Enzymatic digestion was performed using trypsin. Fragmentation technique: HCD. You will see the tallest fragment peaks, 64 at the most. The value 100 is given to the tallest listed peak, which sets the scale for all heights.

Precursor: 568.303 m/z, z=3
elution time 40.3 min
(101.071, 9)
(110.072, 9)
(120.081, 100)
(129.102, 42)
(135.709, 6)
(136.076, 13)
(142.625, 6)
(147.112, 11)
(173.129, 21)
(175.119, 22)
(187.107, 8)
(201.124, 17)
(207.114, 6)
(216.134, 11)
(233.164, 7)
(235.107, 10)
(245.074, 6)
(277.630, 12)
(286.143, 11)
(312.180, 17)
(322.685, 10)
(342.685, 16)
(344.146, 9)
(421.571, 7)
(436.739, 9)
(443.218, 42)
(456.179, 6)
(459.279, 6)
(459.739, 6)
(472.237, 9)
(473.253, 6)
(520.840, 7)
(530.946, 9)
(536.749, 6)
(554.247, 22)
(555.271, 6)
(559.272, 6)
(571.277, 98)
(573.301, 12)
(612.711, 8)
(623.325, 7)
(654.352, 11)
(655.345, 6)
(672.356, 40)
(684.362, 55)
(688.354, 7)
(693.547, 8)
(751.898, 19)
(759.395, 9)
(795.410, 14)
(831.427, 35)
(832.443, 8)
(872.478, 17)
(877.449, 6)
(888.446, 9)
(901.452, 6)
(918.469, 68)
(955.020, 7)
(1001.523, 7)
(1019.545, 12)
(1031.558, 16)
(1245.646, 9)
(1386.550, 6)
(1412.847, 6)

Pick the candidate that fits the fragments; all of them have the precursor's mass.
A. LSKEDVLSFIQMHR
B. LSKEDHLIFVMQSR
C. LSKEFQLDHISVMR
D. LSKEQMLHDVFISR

Option A. Count of matched b and y ions: 20 for A, 6 for B, 6 for C and 6 for D.

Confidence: 0.99
Labelled peaks:
101.071  imm. Q
110.072  imm. H
120.081  imm. F
173.129  a2
175.119  y1
201.124  b2
207.114  int SF-CO
216.134  int SK
235.107  int SF
277.630  y4-NH3++
286.143  y4++
312.180  y2
342.685  y5++
344.146  int EDV
436.739  b8++
443.218  y3
459.739  y7++
554.247  y4-NH3
555.271  b5-H2O
571.277  y4
623.325  y10++
654.352  b6-H2O
672.356  b6
684.362  y5
751.898  y12++
795.410  y13++
831.427  y6
872.478  b8
901.452  y7-NH3
918.469  y7
1001.523  b9-H2O
1019.545  b9
1031.558  y8
1245.646  y10